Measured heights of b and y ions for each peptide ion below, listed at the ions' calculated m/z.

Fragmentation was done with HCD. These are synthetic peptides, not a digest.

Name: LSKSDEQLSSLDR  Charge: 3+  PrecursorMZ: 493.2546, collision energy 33
175.119 : 210 "y1"
201.123 : 85 "b2"
245.635 : 8 "y4++"
289.151 : 14 "y5++"
290.146 : 65 "y2"
329.218 : 11 "b3"
330.664 : 23 "b6++"
394.693 : 59 "b7++"
403.230 : 125 "y3"
416.250 : 15 "b4"
451.235 : 6 "b8++"
490.262 : 343 "y4"
494.751 : 12 "b9++"
531.277 : 52 "b5"
577.294 : 999 "y5"
639.320 : 38 "y11++"
660.320 : 92 "b6"
682.836 : 68 "y12++"
690.378 : 268 "y6"
788.378 : 197 "b7"
818.437 : 23 "y7"
901.463 : 6 "b8"
947.479 : 11 "y8"
1062.506 : 10 "y9"
1149.538 : 41 "y10"

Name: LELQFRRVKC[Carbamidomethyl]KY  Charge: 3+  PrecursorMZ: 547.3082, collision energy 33
182.081 : 820 "y1"
243.134 : 318 "b2"
310.176 : 141 "y2"
470.207 : 44 "y3"
472.277 : 68 "b7++"
585.859 : 144 "b9++"
642.853 : 133 "y9++"
665.874 : 99 "b10++"
697.370 : 73 "y5"
699.395 : 890 "y10++"
729.922 : 763 "b11++"
763.917 : 999 "y11++"

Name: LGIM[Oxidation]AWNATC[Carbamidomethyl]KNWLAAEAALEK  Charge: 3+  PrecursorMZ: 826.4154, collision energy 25
147.113 : 94 "y1"
171.113 : 54 "b2"
276.155 : 64 "y2"
284.197 : 140 "b3"
389.239 : 81 "y3"
431.232 : 200 "b4"
458.261 : 24 "y9++"
460.277 : 53 "y4"
502.269 : 134 "b5"
531.314 : 110 "y5"
660.356 : 173 "y6"
672.370 : 45 "y12++"
688.349 : 172 "b6"
688.826 : 157 "b12++"
731.393 : 344 "y7"
752.385 : 98 "y13++"
781.866 : 346 "b13++"
802.430 : 999 "y8"
802.909 : 116 "y14++"
838.408 : 342 "b14++"
838.427 : 342 "y15++"
873.429 : 67 "b8"
873.926 : 92 "b15++"
895.449 : 340 "y16++"
909.445 : 57 "b16++"
915.515 : 523 "y9"
973.966 : 42 "b17++"
974.476 : 76 "b9"
988.488 : 403 "y17++"
1024.007 : 422 "y18++"
1097.525 : 370 "y19++"
1101.594 : 150 "y10"
1134.507 : 37 "b10"
1154.067 : 40 "y20++"
1182.577 : 99 "y21++"
1215.637 : 91 "y11"
1262.602 : 43 "b11"

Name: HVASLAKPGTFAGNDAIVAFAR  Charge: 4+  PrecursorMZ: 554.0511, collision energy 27
175.119 : 29 "y1"
237.135 : 148 "b2"
246.156 : 25 "y2"
282.169 : 110 "y5++"
308.172 : 21 "b3"
393.224 : 251 "y3"
394.221 : 44 "b12+++"
464.262 : 626 "y4"
489.584 : 119 "b15+++"
508.288 : 46 "b5"
513.263 : 49 "b16+++"
555.309 : 81 "b11++"
563.330 : 999 "y5"
579.325 : 129 "b6"
590.827 : 115 "b12++"
619.338 : 81 "b13++"
676.414 : 278 "y6"
676.852 : 48 "y13++"
707.420 : 56 "b7"
733.873 : 569 "b15++"
747.451 : 16 "y7"
769.392 : 798 "b16++"
825.934 : 248 "b17++"

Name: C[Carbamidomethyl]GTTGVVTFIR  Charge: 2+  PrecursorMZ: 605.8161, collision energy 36
175.119 : 247 "y1"
218.059 : 332 "b2"
288.203 : 76 "y2"
319.107 : 361 "b3"
435.271 : 126 "y3"
477.176 : 9 "b5"
536.319 : 399 "y4"
635.388 : 735 "y5"
734.456 : 281 "y6"
791.477 : 999 "y7"
892.525 : 738 "y8"
993.573 : 303 "y9"
1050.594 : 177 "y10"

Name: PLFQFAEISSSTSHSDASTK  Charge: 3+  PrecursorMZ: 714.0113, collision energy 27
147.113 : 131 "y1"
211.144 : 806 "b2"
248.160 : 58 "y2"
335.193 : 48 "y3"
358.213 : 251 "b3"
373.177 : 83 "y7++"
406.230 : 163 "y4"
416.693 : 67 "y8++"
486.271 : 235 "b4"
510.733 : 65 "y10++"
521.257 : 34 "y5"
554.249 : 130 "y11++"
597.765 : 152 "y12++"
608.289 : 161 "y6"
633.340 : 118 "b5"
654.307 : 168 "y13++"
704.377 : 116 "b6"
718.829 : 160 "y14++"
745.348 : 202 "y7"
754.347 : 502 "y15++"
766.873 : 62 "b14++"
810.389 : 65 "b15++"
827.881 : 598 "y16++"
832.380 : 160 "y8"
833.419 : 242 "b7"
867.902 : 106 "b16++"
891.911 : 331 "y17++"
933.427 : 124 "y9"
946.503 : 85 "b8"
946.937 : 60 "b18++"
965.445 : 999 "y18++"
1020.459 : 99 "y10"
1021.987 : 207 "y19++"
1107.491 : 159 "y11"
1194.523 : 243 "y12"
1307.607 : 101 "y13"
1436.650 : 49 "y14"

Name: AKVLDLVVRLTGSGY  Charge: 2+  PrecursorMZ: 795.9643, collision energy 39
182.081 : 141 "y1"
200.139 : 999 "b2"
239.103 : 112 "y2"
299.208 : 597 "b3"
326.135 : 38 "y3"
383.156 : 23 "y4"
412.292 : 104 "b4"
484.204 : 29 "y5"
527.319 : 73 "b5"
590.322 : 22 "y11++"
597.288 : 22 "y6"
640.403 : 27 "b6"
739.471 : 27 "b7"
753.389 : 137 "y7"
838.540 : 8 "b8"
852.457 : 240 "y8"
951.526 : 282 "y9"
994.641 : 26 "b9"
1064.610 : 585 "y10"
1107.725 : 5 "b10"
1179.637 : 502 "y11"
1265.794 : 5 "b12"
1292.721 : 577 "y12"
1391.789 : 353 "y13"

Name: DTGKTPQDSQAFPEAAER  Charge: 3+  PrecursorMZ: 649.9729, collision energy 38
175.119 : 205 "y1"
217.082 : 149 "b2"
304.162 : 27 "y2"
336.669 : 213 "y6++"
364.682 : 14 "b7++"
375.199 : 43 "y3"
402.198 : 39 "b4"
422.196 : 20 "b8++"
446.236 : 267 "y4"
465.712 : 21 "b9++"
503.246 : 111 "b5"
565.260 : 27 "b11++"
575.278 : 181 "y5"
600.299 : 11 "b6"
672.331 : 999 "y6"
728.357 : 50 "b7"
819.400 : 226 "y7"
843.384 : 56 "b8"
890.437 : 198 "y8"
930.416 : 28 "b9"
1018.495 : 25 "y9"
1105.527 : 17 "y10"
1129.512 : 14 "b11"

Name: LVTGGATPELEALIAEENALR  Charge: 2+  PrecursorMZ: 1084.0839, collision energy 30
175.119 : 55 "y1"
213.160 : 18 "b2"
288.203 : 29 "y2"
314.207 : 144 "b3"
359.240 : 25 "y3"
371.229 : 9 "b4"
428.250 : 12 "b5"
473.283 : 103 "y4"
499.287 : 45 "b6"
600.335 : 175 "b7"
602.326 : 99 "y5"
731.368 : 115 "y6"
784.420 : 126 "y14++"
802.405 : 382 "y7"
915.489 : 238 "y8"
927.484 : 19 "y18++"
939.515 : 35 "b10"
1028.573 : 137 "y9"
1068.557 : 10 "b11"
1099.611 : 182 "y10"
1139.594 : 12 "b12"
1228.653 : 148 "y11"
1341.737 : 115 "y12"
1470.780 : 39 "y13"
1567.833 : 999 "y14"
1853.960 : 61 "y18"

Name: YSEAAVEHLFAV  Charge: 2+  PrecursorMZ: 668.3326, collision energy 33
118.086 : 461 "y1"
189.123 : 733 "y2"
251.103 : 999 "b2"
336.192 : 62 "y3"
380.145 : 311 "b3"
444.198 : 197 "b8++"
449.276 : 25 "y4"
451.182 : 208 "b4"
500.740 : 85 "b9++"
522.219 : 90 "b5"
574.275 : 17 "b10++"
586.335 : 315 "y5"
609.793 : 13 "b11++"
715.377 : 176 "y6"
814.446 : 173 "y7"
885.483 : 294 "y8"
887.389 : 246 "b8"
956.520 : 312 "y9"
1000.473 : 304 "b9"
1085.563 : 202 "y10"
1147.542 : 195 "b10"
1172.595 : 252 "y11"
1218.579 : 89 "b11"